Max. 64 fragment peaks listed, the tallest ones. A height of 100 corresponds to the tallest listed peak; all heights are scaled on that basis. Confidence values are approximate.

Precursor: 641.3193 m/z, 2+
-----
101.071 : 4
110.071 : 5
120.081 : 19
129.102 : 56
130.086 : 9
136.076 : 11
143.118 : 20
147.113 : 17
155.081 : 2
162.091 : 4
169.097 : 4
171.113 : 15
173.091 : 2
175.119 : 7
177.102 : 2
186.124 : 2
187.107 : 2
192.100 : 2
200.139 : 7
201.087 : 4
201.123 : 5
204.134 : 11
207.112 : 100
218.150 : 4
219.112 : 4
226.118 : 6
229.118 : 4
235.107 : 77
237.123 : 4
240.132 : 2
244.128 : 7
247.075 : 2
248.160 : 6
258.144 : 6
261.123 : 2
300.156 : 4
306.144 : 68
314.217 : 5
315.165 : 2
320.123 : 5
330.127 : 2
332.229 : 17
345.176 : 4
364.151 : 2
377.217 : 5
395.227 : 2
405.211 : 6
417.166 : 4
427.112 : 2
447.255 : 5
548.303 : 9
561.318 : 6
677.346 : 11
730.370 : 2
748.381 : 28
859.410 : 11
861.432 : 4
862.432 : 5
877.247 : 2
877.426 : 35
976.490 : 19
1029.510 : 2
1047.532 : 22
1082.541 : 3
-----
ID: SFAVEAETDKGK
ID confidence: 0.99
Modifications: none; Elemental formula: C55H88N14O21; Theoretical neutral mass: 1280.6248 Da; Intensity explained: 84%; Cleavages seen: 10 of 11; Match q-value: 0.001; Observed mass: 1280.624 Da; Order not shown by the fragments: S1-F2
Annotated peaks:
-----
101.071 : 4 unassigned
110.071 : 5 unassigned
120.081 : 19 Imm-F
129.102 : 56 y(1)-H2O
130.086 : 9 y(1)-NH3
136.076 : 11 unassigned
143.118 : 20 int AV-CO
147.113 : 17 y(1)
155.081 : 2 unassigned
162.091 : 4 unassigned
169.097 : 4 unassigned
171.113 : 15 int AV
173.091 : 2 int EA-CO
175.119 : 7 unassigned
177.102 : 2 unassigned
186.124 : 2 y(2)-H2O
187.107 : 2 y(2)-NH3
192.100 : 2 unassigned
200.139 : 7 unassigned
201.087 : 4 int EA
201.123 : 5 int VE-CO
204.134 : 11 y(2)
207.112 : 100 a(2)
218.150 : 4 unassigned
219.112 : 4 int FA
226.118 : 6 unassigned
229.118 : 4 int VE
235.107 : 77 b(2)
237.123 : 4 unassigned
240.132 : 2 unassigned
244.128 : 7 int DK
247.075 : 2 unassigned
248.160 : 6 unassigned
258.144 : 6 unassigned
261.123 : 2 unassigned
300.156 : 4 int AVE
306.144 : 68 b(3)
314.217 : 5 y(3)-H2O
315.165 : 2 unassigned
320.123 : 5 unassigned
330.127 : 2 int EAE
332.229 : 17 y(3)
345.176 : 4 int TDK
364.151 : 2 unassigned
377.217 : 5 a(4)
395.227 : 2 unassigned
405.211 : 6 b(4)
417.166 : 4 unassigned
427.112 : 2 unassigned
447.255 : 5 y(4)
548.303 : 9 y(5)
561.318 : 6 unassigned
677.346 : 11 y(6)
730.370 : 2 y(7)-H2O
748.381 : 28 y(7)
859.410 : 11 y(8)-H2O
861.432 : 4 unassigned
862.432 : 5 unassigned
877.247 : 2 unassigned
877.426 : 35 y(8)
976.490 : 19 y(9)
1029.510 : 2 y(10)-H2O
1047.532 : 22 y(10)
1082.541 : 3 unassigned
-----

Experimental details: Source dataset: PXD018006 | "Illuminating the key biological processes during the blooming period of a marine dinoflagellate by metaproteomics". The sample was obtained from Prorocentrum donghaiense. Enzyme used for proteolysis: trypsin. The instrument was Q Exactive HF, and the fragmentation method was HCD.